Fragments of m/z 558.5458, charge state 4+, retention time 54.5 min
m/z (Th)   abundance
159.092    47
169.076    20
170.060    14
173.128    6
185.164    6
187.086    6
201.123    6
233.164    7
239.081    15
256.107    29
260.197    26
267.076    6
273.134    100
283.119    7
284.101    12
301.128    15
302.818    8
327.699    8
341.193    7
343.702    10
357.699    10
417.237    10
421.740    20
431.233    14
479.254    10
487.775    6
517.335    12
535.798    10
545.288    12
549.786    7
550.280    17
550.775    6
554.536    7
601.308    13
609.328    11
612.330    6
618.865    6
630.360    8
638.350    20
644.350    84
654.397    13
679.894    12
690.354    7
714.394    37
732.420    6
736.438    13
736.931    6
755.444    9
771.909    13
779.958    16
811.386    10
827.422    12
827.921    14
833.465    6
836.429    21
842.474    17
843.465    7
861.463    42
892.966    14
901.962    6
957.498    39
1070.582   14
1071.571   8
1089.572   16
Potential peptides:
- NWPSRPYLFLDSTHKELK (prob. 98%)
Formula: C104H155N27O28 | Mass error: +0.3 ppm | Cleavages seen: 9 of 17 | Residues the ladder does not order: N1-W2, P3-L8, K15-E16, L17-K18
Assignments: 159.092 immonium W | 260.197 y2 | 273.134 a2 | 283.119 b2-H2O | 284.101 b2-NH3 | 301.128 b2 | 327.699 y5++ | 341.193 internal PSR | 421.740 y7++ | 479.254 y8++ | 517.335 y4 | 535.798 y9++ | 601.308 internal PSRPY | 609.328 y10++ | 644.350 y16+++ | 654.397 y5 | 714.394 internal PSRPYL | 755.444 y6 | 842.474 y7 | 957.498 y8 | 1070.582 y9

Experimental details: The sample originates from Mus musculus. Conditions of this sample: strain: NRAS-mutated mouse melanoma cells; material: cultured melanoma cells; medium: HAM F-12 with 10% fetal bovine serum; extract: anti-ARAF immunoprecipitation, on-bead tryptic digest. Proteolysis was carried out with trypsin. Fragmentation was carried out by HCD, with Q Exactive HF-X as the instrument.